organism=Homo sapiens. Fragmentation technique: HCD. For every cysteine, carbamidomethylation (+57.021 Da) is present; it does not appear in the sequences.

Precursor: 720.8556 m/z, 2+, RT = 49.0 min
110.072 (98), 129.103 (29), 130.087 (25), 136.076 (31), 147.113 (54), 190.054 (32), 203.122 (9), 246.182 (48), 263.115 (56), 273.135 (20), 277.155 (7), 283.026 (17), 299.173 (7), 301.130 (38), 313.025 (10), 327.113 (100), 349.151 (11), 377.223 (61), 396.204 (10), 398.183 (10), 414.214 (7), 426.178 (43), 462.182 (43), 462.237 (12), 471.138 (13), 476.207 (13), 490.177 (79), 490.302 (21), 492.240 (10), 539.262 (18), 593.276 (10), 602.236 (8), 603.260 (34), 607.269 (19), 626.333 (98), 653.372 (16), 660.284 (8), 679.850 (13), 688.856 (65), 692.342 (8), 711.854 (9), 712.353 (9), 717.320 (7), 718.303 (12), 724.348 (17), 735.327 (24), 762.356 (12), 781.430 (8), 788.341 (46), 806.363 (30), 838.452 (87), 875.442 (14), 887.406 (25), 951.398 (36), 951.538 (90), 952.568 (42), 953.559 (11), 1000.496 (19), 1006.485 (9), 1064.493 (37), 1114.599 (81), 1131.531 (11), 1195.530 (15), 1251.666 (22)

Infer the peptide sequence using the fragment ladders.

Precursor m/z 720.8556, charge 2+, neutral mass 1439.697 Da.

We read the y series from the C-terminus, starting from water plus a proton (19.018):
y1 147.113: +128.095 = K
y2 246.182: +99.069 = V
y3 377.223: +131.041 = M
y4 490.302: +113.079 = L/I
y5 653.372: +163.070 = Y
y6 781.430: +128.058 = Q
y7 838.452: +57.022 = G
y8 951.538: +113.086 = L/I
y9 1114.599: +163.061 = Y
y10 1251.666: +137.067 = H
Delta (MH+ - last y): 189.04 = M(+15.99) with the terminal +42.01

We read the b series from the N-terminus, starting from a proton (1.007):
b1 190.054: +189.047 = M(+15.99) with the terminal +42.01
b2 327.113: +137.059 = H
b3 490.177: +163.064 = Y
b4 603.260: +113.083 = L/I
b5 660.284: +57.024 = G
b6 788.341: +128.057 = Q
b7 951.398: +163.057 = Y
b8 1064.493: +113.095 = L/I
b9 1195.530: +131.037 = M
From the final b ion to the whole peptide (MH+ minus water): 227.16 = possibly K + V

It matches (+42.01)-M(+15.99)HYLGQYIMVK, which is 1439.694 Da by calculation. Caveat: nothing in these steps tells L from I.

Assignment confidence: 99%
Identified fragments: 327.113 (b2) | 110.072 (immonium H) | 626.333 (y10(2+)) | 951.538 (y8) | 838.452 (y7) | 1114.599 (y9) | 490.177 (b3) | 688.856 (prec-CH4SO(2+)) | 377.223 (y3) | 263.115 (b2-CH4SO) | 147.113 (y1) | 246.182 (y2) | 788.341 (b6) | 426.178 (b3-CH4SO) | 462.182 (a3) | 301.130 (internal-HY) | 1064.493 (b8) | 951.398 (b7) | 603.260 (b4) | 190.054 (b1) | 136.076 (immonium Y) | 129.103 (y1-H2O) | 887.406 (b7-CH4SO) | 130.087 (y1-NH3) | 1251.666 (y10) | 490.302 (y4) | 273.135 (internal-HY-CO) | 1000.496 (b8-CH4SO) | 539.262 (b4-CH4SO) | 724.348 (b6-CH4SO) | 653.372 (y5) | 1195.530 (b9) | 476.207 (b7(2+)) | 462.237 (internal-YLGQ) | 349.151 (internal-GQY) | 1131.531 (b9-CH4SO) | 712.353 (prec-H2O(2+) isotope) | 711.854 (prec-H2O(2+)) | 781.430 (y6) | 660.284 (b5) | 299.173 (internal-LGQ) | 277.155 (internal-YL) | 414.214 (internal-HYL)